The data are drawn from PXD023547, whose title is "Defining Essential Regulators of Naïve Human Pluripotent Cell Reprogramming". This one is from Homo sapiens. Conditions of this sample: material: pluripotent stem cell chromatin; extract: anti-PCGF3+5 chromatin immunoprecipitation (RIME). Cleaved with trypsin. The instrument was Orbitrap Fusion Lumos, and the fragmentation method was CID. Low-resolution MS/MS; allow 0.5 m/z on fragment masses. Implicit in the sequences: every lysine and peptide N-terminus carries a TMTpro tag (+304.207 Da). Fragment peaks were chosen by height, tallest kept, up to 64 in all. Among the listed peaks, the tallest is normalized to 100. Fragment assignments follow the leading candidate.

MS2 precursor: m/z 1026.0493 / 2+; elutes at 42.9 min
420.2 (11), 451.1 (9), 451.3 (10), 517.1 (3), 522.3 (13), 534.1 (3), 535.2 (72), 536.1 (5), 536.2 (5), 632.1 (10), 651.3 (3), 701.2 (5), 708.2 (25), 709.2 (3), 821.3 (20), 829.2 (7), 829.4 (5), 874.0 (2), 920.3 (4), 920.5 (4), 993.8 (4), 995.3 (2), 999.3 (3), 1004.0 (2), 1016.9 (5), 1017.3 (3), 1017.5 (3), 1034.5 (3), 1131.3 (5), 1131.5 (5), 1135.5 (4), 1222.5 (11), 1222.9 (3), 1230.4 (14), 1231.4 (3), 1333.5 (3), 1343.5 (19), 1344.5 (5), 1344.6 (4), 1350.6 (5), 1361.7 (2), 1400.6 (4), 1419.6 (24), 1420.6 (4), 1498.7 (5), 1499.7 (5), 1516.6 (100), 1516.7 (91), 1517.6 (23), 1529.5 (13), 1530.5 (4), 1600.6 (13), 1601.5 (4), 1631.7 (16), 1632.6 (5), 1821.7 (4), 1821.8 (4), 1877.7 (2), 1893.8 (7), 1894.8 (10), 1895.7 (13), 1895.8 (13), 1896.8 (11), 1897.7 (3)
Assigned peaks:
451.3: y1 +K
522.3: y2 +A
651.3: y3 +E
708.2: y4 +G
821.3: y5 +L
920.5: y6 +V
1034.5: y7 +N
1135.5: y8 +T
1222.5: y9 +S
1350.6: y10 +Q
1419.6: y11 +S[-18.0106]
1516.6: y12 +P
1631.7: y13 +D
420.2: b1 +D
535.2: b2 +D
632.1: b3 +P
701.2: b4 +S[-18.0106]
829.2: b5 +Q
1017.3: b7 +ST
1131.5: b8 +N
1230.4: b9 +V
1343.5: b10 +L
1400.6: b11 +G
1529.5: b12 +E
1600.6: b13 +A
1333.5: y10-NH3
1498.7: y12-H2O
517.1: b2-H2O
999.3: b7-H2O
1016.9: precursor-H2O++
536.1: b2 13C
709.2: y4 13C
1231.4: b9 13C
1344.5: b10 13C
1420.6: y11 13C
1530.5: b12 13C
1601.5: b13 13C
1632.6: y13 13C
Assignment: DDPS[-18.0106]QSTNVLGEAK (90%)
Chemical formula: C75[13C]14H145N19[15N]4O31
Monoisotopic mass: 2050.0828 Da
Error: +0.6 ppm
Intensity explained: 66%
Cleavages seen: 13 of 13
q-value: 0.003
Protein's organism: Staphylococcus aureus
Observed mass: 2050.084 Da